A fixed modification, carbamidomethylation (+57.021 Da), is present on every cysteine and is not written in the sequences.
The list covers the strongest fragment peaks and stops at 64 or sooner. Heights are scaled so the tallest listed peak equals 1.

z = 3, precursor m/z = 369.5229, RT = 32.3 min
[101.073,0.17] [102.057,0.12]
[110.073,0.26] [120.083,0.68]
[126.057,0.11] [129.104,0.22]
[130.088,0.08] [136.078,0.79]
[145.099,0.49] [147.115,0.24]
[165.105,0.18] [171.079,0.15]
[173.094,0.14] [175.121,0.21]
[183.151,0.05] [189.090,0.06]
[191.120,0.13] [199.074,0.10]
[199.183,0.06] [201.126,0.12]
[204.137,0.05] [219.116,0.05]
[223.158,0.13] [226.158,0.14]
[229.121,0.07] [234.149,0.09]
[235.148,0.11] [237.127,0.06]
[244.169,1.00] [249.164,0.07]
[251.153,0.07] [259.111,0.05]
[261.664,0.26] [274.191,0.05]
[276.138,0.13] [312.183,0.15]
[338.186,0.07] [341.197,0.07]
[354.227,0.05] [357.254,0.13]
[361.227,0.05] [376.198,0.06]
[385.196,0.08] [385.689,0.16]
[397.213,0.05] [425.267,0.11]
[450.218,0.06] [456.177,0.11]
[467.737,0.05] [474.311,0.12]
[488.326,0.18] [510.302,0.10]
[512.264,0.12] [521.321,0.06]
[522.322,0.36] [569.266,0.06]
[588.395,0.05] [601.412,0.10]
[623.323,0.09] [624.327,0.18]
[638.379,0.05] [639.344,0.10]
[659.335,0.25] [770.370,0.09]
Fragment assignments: 147.115 = y1 +K, 204.137 = y2 +G, 341.197 = y3 +H, 512.264 = y5 +GN, 659.335 = y6 +F, 467.737 = y8^2 +FQ, 173.094 = b2 +TA, 129.104 = y1-H2O, 130.088 = y1-NH3, 770.370 = y7-NH3, 385.689 = y7-NH3^2, 145.099 = a2, 101.073 = Imm-Q, 110.073 = Imm-H, 120.083 = Imm-F
Possible peptides:
1) TAFQFGNHGK, probability 99%
Mods: none; Formula: C50H71N15O14; Calculated monoisotopic mass: 1105.5305 Da; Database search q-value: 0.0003

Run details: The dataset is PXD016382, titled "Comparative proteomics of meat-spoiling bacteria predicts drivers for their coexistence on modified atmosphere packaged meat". Sample details: material: bacterial cells; medium: meat simulation medium; time: exponential growth phase. Digestion enzyme: trypsin. Note that the data were acquired on Q Exactive HF-X with HCD fragmentation.